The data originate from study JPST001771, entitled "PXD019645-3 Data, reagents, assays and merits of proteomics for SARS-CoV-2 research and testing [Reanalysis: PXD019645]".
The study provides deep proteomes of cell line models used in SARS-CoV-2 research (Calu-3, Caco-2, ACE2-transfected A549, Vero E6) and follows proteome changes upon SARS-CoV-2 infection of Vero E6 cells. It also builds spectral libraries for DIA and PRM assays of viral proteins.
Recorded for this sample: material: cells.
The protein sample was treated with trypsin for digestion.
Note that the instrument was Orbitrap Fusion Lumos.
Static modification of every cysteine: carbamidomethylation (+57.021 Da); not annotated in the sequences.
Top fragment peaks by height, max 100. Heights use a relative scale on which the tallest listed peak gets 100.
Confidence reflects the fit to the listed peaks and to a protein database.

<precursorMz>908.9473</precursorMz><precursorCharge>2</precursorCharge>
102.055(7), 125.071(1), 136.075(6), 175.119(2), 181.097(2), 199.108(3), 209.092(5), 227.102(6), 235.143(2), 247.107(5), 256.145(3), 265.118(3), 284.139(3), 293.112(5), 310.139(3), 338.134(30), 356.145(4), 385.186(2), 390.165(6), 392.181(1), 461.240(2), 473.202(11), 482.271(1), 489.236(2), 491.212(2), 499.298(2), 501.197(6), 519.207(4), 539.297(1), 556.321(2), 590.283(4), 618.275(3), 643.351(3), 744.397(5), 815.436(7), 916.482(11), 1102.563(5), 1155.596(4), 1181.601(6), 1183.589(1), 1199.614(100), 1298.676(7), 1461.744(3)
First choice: EPEYVPWTATSGPGGIR
Est. probability: 0.99
Bond coverage: 12 of 16; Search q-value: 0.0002; Observed mass: 1815.880 Da
Fragment ions: 175.12 y1 | 499.30 y5 | 556.32 y6 | 643.35 y7 | 744.40 y8 | 815.44 y9 | 916.48 y10 | 1102.56 y11 | 1199.61 y12 | 1298.68 y13 | 1461.74 y14 | 227.10 b2 | 356.15 b3 | 519.21 b4 | 618.28 b5 | 482.27 y5-NH3 | 539.30 y6-NH3 | 1181.60 y12-H2O | 209.09 b2-H2O | 338.13 b3-H2O | 501.20 b4-H2O | 102.06 a1 | 199.11 a2 | 491.21 a4 | 590.28 a5 | 256.15 internal PW-CO | 265.12 internal EY-CO | 284.14 internal PW | 293.11 internal EY | 385.19 internal PWT | 390.17 internal PEY | 392.18 internal EYV | 489.24 internal PEYV | 136.08 imm. Y